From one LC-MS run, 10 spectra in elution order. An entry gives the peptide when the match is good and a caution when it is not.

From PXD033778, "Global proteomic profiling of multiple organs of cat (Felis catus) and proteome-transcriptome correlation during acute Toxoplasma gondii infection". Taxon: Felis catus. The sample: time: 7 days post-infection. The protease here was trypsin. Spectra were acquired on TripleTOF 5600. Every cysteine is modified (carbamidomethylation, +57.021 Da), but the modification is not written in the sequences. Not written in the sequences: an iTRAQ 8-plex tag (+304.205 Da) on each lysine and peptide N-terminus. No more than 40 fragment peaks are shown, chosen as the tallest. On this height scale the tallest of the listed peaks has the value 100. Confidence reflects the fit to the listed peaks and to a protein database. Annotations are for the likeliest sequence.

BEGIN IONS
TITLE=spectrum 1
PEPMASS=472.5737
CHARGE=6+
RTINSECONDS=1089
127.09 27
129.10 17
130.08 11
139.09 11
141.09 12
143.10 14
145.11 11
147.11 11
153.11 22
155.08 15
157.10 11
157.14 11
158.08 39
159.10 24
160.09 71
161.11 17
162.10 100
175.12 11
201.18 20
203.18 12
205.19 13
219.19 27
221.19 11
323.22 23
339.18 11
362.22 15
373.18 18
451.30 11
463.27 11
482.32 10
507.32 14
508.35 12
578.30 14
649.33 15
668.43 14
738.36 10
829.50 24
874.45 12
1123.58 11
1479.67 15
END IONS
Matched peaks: -
Interpretation: none found

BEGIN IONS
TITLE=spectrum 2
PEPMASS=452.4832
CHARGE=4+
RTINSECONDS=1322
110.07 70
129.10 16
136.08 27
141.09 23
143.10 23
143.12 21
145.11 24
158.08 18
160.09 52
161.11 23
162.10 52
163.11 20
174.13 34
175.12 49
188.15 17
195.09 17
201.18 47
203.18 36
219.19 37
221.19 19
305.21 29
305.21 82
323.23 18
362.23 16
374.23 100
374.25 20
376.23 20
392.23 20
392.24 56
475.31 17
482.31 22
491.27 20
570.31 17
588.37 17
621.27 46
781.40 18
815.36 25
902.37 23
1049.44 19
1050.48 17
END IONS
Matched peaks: imm. H = 110.07; y1 = 175.12; intact tag = 305.21; b1 = 392.24; b3 = 588.37; y5 = 621.27; y7 = 815.36
Interpretation: SPVAVFSGHSCAQR
Match confidence: 65%

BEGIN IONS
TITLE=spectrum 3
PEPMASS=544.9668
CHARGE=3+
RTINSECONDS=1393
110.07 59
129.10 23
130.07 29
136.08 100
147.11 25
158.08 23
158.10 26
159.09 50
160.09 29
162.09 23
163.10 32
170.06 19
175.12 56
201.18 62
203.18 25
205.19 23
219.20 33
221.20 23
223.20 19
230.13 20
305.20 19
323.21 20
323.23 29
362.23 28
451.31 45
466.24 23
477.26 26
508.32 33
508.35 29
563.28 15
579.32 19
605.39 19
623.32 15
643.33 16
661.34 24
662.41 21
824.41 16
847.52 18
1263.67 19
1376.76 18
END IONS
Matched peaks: imm. Y = 136.08; b1 = 362.23; y1 = 451.31; y2 = 508.35; y3 = 605.39; b4-H2O = 643.33; b4 = 661.34; y4 = 662.41; b5 = 824.41
Interpretation: GPDSYFGPGK
Match confidence: 85%
Bond coverage: 7 of 9
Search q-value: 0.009
Protein: Tetratricopeptide repeat and ankyrin repeat containing 1 (TRANK1, A0ABI7WT92)

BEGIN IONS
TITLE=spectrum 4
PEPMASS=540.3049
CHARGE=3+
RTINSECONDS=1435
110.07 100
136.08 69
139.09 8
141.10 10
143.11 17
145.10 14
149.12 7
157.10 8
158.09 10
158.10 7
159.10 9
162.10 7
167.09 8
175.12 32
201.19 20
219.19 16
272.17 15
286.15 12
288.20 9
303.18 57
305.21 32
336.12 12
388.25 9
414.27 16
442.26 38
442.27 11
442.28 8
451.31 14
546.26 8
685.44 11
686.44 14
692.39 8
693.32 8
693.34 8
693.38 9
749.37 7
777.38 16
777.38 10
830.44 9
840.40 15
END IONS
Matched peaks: -
Interpretation: no peptide assigned

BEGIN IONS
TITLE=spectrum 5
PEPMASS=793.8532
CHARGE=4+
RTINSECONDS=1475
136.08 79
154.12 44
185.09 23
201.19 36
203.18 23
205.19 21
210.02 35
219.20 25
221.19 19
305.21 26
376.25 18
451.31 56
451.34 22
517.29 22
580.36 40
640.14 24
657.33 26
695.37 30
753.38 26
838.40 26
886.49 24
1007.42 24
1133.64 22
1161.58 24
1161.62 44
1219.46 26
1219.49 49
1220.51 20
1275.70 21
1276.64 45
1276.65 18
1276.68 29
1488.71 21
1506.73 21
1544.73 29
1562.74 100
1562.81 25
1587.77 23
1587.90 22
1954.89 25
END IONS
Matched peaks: -
Interpretation: no reliable match

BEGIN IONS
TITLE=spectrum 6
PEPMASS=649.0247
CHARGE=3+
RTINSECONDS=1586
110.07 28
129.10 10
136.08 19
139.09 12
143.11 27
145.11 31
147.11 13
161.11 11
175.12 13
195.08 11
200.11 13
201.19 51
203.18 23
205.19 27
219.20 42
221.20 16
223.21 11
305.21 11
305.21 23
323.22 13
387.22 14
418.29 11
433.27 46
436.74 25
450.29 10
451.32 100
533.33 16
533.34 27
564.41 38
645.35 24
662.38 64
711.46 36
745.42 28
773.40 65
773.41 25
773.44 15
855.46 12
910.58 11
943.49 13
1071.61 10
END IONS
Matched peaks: -
Interpretation: no confident match

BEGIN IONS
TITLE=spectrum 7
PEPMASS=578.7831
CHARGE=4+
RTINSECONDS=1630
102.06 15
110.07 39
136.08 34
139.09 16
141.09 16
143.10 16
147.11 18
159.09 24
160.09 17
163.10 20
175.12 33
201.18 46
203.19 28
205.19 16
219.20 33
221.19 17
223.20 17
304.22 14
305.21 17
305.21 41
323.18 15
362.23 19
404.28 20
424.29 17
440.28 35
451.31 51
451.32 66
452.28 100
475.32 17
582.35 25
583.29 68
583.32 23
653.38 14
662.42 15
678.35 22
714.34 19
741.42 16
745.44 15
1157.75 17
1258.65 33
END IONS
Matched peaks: -
Interpretation: none found

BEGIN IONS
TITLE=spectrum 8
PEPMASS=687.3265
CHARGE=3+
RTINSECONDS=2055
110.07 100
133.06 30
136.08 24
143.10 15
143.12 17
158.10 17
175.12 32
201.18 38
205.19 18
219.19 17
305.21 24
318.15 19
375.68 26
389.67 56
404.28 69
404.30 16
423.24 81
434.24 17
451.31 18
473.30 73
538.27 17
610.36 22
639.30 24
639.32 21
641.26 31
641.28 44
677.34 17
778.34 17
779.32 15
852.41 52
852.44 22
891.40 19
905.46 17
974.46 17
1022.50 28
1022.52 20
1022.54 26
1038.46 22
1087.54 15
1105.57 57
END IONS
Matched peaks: -
Interpretation: unknown

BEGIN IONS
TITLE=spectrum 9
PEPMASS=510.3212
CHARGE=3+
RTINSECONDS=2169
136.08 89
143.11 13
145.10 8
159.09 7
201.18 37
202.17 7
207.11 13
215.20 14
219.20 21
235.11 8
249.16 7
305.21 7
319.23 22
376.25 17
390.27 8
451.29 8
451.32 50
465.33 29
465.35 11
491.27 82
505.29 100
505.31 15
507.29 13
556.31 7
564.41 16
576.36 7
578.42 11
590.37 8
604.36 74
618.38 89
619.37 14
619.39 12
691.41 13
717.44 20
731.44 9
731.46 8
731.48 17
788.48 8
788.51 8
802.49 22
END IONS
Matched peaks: y1 = 451.32; y2 = 564.41; a3 = 590.37; b3 = 618.38; b4 = 731.46
Interpretation: LAEIFSLK
Match confidence: 55%

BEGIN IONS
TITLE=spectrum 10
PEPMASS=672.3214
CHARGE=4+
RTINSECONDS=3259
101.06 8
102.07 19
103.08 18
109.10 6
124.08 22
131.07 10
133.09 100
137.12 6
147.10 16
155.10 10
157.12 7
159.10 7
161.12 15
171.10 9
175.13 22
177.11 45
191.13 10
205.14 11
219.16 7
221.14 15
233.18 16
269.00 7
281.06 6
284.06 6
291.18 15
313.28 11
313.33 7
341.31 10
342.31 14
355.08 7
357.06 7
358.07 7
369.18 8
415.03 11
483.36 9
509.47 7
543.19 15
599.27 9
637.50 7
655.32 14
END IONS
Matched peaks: -
Interpretation: unknown